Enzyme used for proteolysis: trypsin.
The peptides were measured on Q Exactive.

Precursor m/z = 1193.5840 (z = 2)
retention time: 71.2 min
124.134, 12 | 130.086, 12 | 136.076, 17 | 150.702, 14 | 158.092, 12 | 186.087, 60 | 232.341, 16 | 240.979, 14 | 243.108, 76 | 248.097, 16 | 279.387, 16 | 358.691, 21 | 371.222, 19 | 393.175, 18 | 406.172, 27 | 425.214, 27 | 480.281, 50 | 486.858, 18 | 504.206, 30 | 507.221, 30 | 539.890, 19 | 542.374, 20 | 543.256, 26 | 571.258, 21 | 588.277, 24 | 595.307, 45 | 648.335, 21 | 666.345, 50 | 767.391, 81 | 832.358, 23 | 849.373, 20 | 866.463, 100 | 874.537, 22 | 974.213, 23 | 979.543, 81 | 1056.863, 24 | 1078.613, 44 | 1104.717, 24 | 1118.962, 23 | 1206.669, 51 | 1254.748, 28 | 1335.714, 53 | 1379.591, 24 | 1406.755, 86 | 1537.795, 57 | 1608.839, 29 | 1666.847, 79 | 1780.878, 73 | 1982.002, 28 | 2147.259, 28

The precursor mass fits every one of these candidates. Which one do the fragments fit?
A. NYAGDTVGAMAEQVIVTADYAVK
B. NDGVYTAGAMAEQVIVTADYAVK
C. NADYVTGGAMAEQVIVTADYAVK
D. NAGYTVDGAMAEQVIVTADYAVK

Option D. b and y ions matched in the spectrum: 14 for A, 13 for B, 14 for C and 18 for D.

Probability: 99%
Ions assigned: {"y4": 480.281, "y5": 595.307, "y6": 666.345, "y7": 767.391, "y8": 866.463, "y9": 979.543, "y10": 1078.613, "y11": 1206.669, "y12": 1335.714, "y13": 1406.755, "y14": 1537.795, "y15": 1608.839, "y17": 1780.878, "b2": 186.087, "b3": 243.108, "b4": 406.172, "b5": 507.221, "b9": 849.373, "y1-NH3": 130.086, "y6-H2O": 648.335, "b6-H2O": 588.277, "a2": 158.092, "int(AGYT)": 393.175, "imm. Y": 136.076}